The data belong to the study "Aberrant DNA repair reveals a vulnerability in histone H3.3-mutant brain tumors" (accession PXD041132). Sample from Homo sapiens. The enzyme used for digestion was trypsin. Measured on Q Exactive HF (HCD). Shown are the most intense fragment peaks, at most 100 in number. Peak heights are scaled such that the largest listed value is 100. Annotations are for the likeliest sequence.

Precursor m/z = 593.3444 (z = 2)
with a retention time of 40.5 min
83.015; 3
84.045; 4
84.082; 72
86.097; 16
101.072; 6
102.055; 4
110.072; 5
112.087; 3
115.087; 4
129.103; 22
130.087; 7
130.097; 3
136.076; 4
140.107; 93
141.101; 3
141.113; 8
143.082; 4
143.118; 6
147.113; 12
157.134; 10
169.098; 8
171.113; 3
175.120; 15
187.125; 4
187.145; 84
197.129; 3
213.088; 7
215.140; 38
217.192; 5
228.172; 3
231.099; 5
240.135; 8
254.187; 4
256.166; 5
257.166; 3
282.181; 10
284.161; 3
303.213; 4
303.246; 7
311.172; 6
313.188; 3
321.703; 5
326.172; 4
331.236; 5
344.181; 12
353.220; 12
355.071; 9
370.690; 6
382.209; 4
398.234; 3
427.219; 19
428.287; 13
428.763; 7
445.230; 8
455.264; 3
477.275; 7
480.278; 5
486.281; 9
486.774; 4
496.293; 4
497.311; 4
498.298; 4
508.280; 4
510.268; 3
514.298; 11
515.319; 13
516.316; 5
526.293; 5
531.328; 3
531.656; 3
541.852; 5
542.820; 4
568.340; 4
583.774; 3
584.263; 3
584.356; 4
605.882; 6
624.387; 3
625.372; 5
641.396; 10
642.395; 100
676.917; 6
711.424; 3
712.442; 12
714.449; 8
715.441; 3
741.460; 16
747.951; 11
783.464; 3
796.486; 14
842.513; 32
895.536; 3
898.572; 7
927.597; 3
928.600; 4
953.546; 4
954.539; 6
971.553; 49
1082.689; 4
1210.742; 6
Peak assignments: 147.113 [y(1) +K], 303.213 [y(2) +R], 642.395 [y(5) +PLE], 321.703 [y(5)^2], 741.460 [y(6) +V], 842.513 [y(7) +T], 971.553 [y(8) +E], 486.281 [y(8)^2], 542.820 [y(9)^2 +L], 215.140 [b(2) +TL], 344.181 [b(3) +E], 445.230 [b(4) +T], 129.103 [y(1)-H2O], 130.087 [y(1)-NH3], 624.387 [y(5)-H2O], 625.372 [y(5)-NH3], 313.188 [y(5)-NH3^2], 953.546 [y(8)-H2O], 477.275 [y(8)-H2O^2], 197.129 [b(2)-H2O], 326.172 [b(3)-H2O], 427.219 [b(4)-H2O], 526.293 [b(5)-H2O], 187.145 [a(2)], 213.088 [internal-ET-H2O], 231.099 [internal-ET], 496.293 [internal-PLER], 84.045 [imm(E-H2O)], 84.082 [imm(K-NH3)], 86.097 [imm(L/I)], 102.055 [imm(E)], 112.087 [imm(R-NH3)]
Possible peptides:
  TLETVPLERK	very strong, 99%
PTMs: none; Formula: C52H92N14O17; Calculated monoisotopic mass: 1184.6765 Da; Explained intensity: 54%